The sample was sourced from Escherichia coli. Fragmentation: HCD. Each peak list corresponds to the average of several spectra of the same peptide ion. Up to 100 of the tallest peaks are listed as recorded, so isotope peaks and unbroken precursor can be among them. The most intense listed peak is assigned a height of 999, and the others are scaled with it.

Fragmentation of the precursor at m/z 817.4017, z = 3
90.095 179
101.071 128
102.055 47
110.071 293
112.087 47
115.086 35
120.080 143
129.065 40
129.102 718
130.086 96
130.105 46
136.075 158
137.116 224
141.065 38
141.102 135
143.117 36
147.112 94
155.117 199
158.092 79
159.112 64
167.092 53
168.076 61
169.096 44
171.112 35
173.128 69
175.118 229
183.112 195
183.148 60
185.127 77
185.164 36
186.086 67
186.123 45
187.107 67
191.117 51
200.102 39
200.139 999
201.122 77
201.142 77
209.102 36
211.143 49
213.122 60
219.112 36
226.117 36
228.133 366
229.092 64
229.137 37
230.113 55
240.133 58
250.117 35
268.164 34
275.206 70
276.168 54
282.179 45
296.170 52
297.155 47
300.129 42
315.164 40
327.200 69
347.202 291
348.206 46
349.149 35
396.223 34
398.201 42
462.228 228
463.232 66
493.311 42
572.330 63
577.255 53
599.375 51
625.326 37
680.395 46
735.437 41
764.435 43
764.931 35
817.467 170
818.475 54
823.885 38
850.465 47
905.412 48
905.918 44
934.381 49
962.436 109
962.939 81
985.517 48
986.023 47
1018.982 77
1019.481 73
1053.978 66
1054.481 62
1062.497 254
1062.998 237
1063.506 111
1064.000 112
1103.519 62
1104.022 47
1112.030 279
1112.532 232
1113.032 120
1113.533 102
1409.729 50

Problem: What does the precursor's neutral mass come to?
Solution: 2449.183 Da; that is (m/z − 1.00728) times 3.

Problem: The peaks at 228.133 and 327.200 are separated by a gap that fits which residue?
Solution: The gap comes to 99.067. The residue that fits is valine (V), residue mass 99.068.

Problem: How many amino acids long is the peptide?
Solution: Residue count: 21.

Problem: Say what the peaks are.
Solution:
m/z 102.06: imm. E
m/z 112.09: imm. R-NH3
m/z 136.08: imm. Y
m/z 158.09: y1-NH3
m/z 175.12: y1
m/z 200.14: a2
m/z 201.14: a2 iso1
m/z 228.13: b2
m/z 229.14: b2 iso1
m/z 276.17: y2
m/z 297.16: int SLN-H2O
m/z 315.16: int SLN
m/z 327.20: b3
m/z 347.20: y3
m/z 348.21: y3 iso1
m/z 349.15: int NYA
m/z 396.22: b4-H2O
m/z 462.23: y4
m/z 463.23: y4 iso1
m/z 577.26: y5
m/z 823.89: y14++
m/z 905.41: y15++
m/z 905.92: y15++ iso1
m/z 934.38: y8
m/z 962.44: y16++
m/z 962.94: y16++ iso1
m/z 1018.98: y17++
m/z 1019.48: y17++ iso1
m/z 1053.98: y18-NH3++
m/z 1054.48: y18-NH3++ iso1
m/z 1062.50: y18++
m/z 1063.00: y18++ iso1
m/z 1063.51: y18++ iso2
m/z 1064.00: y18++ iso3
m/z 1103.52: y19-NH3++
m/z 1104.02: y19-NH3++ iso1
m/z 1112.03: y19++
m/z 1112.53: y19++ iso1
m/z 1113.03: y19++ iso2
m/z 1113.53: y19++ iso3

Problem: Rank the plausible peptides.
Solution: NIVSLNYAVREKENNEDDATR
Confidence: confident, 99%

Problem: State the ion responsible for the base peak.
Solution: The peak at m/z 200.139 is a2: the first 2 residues (NI), charge 1+, minus CO.

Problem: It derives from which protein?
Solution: Tail-specific protease (prc, P23865), residues 603 to 623.

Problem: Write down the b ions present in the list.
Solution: b2 and b3.